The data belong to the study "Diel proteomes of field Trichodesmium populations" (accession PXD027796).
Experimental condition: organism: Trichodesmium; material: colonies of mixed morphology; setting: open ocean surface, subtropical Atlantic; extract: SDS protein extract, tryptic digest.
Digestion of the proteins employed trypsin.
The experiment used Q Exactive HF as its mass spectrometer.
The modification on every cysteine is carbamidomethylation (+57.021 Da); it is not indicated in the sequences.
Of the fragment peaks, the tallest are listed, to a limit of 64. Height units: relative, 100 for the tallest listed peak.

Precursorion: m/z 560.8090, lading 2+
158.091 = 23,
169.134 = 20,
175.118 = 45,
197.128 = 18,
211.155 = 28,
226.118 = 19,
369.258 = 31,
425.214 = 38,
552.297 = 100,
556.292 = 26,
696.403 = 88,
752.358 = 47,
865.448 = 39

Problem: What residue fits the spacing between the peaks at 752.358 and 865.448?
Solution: A difference of 113.090 is observed; it matches leucine or isoleucine (L/I), residue mass 113.084.

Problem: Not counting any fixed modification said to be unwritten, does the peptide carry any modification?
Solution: No modification to report.

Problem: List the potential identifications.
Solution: RVLPTEYSR
ID confidence: confident, 98%

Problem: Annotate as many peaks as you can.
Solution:
mz,ion
158.09,y1-NH3
175.12,y1
369.26,b3
425.21,y3
552.30,p-NH3++
696.40,b6
752.36,y6
865.45,y7